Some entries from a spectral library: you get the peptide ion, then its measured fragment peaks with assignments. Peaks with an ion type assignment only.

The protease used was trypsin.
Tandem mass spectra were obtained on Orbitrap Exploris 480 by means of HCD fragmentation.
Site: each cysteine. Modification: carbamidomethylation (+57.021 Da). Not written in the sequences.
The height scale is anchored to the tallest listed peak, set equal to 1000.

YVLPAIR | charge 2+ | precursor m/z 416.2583
{136.076, 765} imm Y
{175.119, 172} y(1)
{228.650, 217} y(4)++
{235.144, 896} a(2)
{263.139, 567} b(2)
{285.194, 71} y(5)++
{359.240, 53} y(3)
{439.265, 45} y(4)-NH3
{456.294, 1000} y(4)
{552.349, 42} y(5)-NH3
{569.379, 954} y(5)
{668.447, 185} y(6)
ID confidence: 95%

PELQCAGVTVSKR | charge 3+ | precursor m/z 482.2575
{101.071, 312} imm Q
{102.055, 668} imm E
{133.043, 604} imm C(cam)
{175.119, 755} y(1)
{199.108, 365} a(2)
{227.103, 252} b(2)
{295.686, 277} y(5)++
{390.247, 313} y(3)
{468.250, 220} b(4)
{590.365, 1000} y(5)
{609.836, 266} y(11)++
{628.271, 176} b(5)
{674.361, 190} y(12)++
{746.457, 479} y(7)
{756.335, 364} b(7)
{977.522, 157} y(9)
ID confidence: 99%

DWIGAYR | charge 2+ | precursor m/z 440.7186
{136.075, 49} imm Y
{159.092, 45} imm W
{175.118, 109} y(1)
{242.149, 18} int IGA
{274.118, 748} a(2)
{284.102, 215} b(2)-H2O
{290.167, 15} y(5)++
{292.130, 12} int GAY
{302.113, 544} b(2)
{321.156, 71} y(2)-NH3
{338.184, 29} y(2)
{374.691, 23} y(6)-NH3++
{392.194, 11} y(3)-NH3
{409.219, 56} y(3)
{431.715, 10} precursor-H2O++
{449.211, 34} y(4)-NH3
{466.240, 1000} y(4)
{562.298, 30} y(5)-NH3
{579.324, 993} y(5)
ID confidence: 99%